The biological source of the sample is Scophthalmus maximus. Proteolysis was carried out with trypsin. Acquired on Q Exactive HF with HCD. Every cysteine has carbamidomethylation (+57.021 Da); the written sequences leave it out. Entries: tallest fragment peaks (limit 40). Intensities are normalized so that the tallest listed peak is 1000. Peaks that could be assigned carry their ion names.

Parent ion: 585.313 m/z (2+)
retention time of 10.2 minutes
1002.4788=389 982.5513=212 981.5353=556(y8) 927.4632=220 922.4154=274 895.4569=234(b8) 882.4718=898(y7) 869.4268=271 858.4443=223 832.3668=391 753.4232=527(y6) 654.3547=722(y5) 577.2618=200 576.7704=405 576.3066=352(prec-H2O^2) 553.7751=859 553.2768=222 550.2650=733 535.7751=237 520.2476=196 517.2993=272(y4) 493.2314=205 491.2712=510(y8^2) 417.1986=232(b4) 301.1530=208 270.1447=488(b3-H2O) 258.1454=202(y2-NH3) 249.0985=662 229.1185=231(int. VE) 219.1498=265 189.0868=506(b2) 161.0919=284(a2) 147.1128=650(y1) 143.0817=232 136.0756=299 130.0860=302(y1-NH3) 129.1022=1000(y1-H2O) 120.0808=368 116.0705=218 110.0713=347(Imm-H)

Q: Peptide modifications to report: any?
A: Modifications to report: none.

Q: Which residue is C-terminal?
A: K (lysine).

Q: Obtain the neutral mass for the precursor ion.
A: The m/z less the proton mass (1.00728), all multiplied by 2, is 1168.611 Da.

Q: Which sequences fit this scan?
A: STVEVHLEQK
Assignment confidence: 99%

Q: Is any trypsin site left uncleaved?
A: There are none.

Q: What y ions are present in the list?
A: y1, y4, y5, y6, y7 and y8.

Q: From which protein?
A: RING-type E3 ubiquitin transferase (SMAX5B_020536, A0A2U9CQE3), residues 4831 to 4840 (other genes whose proteins hold it: 1).